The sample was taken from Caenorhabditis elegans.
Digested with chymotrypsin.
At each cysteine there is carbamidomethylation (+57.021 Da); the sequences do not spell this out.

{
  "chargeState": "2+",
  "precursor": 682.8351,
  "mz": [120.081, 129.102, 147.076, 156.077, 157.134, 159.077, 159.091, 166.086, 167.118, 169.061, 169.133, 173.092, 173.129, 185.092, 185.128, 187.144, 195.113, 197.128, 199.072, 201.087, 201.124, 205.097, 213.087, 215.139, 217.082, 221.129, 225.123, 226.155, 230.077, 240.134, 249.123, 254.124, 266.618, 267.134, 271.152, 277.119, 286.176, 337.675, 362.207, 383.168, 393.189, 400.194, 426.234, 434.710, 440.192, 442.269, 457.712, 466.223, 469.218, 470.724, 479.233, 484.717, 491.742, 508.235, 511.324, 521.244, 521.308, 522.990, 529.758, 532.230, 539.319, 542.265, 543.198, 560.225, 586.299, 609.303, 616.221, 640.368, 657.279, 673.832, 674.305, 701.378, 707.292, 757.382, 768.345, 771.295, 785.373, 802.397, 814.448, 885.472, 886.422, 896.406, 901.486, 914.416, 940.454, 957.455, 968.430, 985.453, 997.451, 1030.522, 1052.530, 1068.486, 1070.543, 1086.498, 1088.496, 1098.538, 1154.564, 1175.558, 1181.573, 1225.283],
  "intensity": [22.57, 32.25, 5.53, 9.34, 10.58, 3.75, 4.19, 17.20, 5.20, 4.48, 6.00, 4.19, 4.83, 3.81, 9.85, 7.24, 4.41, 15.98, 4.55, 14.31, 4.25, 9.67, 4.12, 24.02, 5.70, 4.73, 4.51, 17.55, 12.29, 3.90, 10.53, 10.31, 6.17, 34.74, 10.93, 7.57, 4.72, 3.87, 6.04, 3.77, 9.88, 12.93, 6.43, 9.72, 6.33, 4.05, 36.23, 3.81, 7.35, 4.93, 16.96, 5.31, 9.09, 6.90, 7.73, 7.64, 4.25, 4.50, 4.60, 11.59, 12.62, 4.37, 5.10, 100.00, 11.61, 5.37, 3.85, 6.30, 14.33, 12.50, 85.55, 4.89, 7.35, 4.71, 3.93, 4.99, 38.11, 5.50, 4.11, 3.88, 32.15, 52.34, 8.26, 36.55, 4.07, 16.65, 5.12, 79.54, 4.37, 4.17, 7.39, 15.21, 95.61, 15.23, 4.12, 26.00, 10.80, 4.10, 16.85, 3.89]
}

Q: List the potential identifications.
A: NRECPKEALTF
Confidence: near certain
Runners-up: none found

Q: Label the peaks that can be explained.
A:
immonium F: 120.081
AL-CO internal: 157.134
y1: 166.086
EA-CO internal: 173.092
AL internal: 185.128
LT-CO internal: 187.144
LT-H2O internal: 197.128
EA internal: 201.087
LT internal: 215.139
PK internal: 226.155
y2-H2O: 249.123
b2-NH3: 254.124
y2: 267.134
b2: 271.152
ALT internal: 286.176
y3-H2O: 362.207
b3-NH3: 383.168
b6^2: 393.189
b3: 400.194
PKEA internal: 426.234
KEAL internal: 442.269
b7^2: 457.712
b8-NH3^2: 484.717
a4: 532.230
PKEAL internal: 539.319
b4-NH3: 543.198
b4: 560.225
PKEALT internal: 640.368
b5: 657.279
p-H2O^2: 673.832
a6: 757.382
b6-NH3: 768.345
b6: 785.373
a7: 886.422
b7-H2O: 896.406
b7: 914.416
a8: 957.455
b8-NH3: 968.430
b8: 985.453
a9: 1070.543
b9: 1098.538
b10-H2O: 1181.573

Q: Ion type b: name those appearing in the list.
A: b2, b3, b4, b5, b6, b7, b8 and b9.

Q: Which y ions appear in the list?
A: y1 and y2.